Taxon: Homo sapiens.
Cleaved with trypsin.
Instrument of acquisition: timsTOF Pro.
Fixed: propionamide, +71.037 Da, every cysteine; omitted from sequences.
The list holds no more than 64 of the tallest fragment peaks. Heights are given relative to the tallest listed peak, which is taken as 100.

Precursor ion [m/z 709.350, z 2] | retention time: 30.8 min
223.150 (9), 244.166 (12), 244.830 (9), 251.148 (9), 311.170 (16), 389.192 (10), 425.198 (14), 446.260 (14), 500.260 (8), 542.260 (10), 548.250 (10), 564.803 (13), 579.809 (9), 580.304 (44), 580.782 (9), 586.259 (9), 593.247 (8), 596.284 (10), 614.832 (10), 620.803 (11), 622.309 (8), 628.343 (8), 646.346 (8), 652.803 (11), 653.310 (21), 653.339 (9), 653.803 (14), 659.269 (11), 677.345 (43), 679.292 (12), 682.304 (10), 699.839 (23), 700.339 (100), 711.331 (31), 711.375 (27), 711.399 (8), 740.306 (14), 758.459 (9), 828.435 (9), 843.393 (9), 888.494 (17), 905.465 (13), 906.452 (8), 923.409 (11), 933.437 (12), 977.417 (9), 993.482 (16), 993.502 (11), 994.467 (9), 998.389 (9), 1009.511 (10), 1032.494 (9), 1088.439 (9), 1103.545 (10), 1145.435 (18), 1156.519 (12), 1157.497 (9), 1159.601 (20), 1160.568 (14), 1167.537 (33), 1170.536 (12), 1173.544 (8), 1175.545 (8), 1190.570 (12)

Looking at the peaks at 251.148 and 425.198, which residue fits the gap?
Between the peaks lies a gap of 174.050, matching cysteine (C) with propionamide, for which the residue mass is 174.046.

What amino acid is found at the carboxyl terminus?
Lysine [K].

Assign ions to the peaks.
  251.148 b2
  425.198 b3
  446.260 y4
  620.803 y11-64^2
  646.346 y6
  652.803 y11^2
  659.269 b5
  677.345 precursor-64^2
  700.339 precursor-18^2
  843.393 b7
  906.452 y8
  993.502 y9
  1103.545 y10-64
  1167.537 y10

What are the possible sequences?
LHCSM[+15.9949]LAEDAIK [99%]

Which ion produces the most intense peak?
The ion at m/z 700.339 is precursor-18^2, corresponding to the whole peptide after loss of water.

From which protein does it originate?
Iron-sulfur cluster assembly enzyme ISCU (ISCU, Q9H1K1), residues 136 to 147.

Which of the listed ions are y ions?
y4, y6, y8, y9, y10 and y11.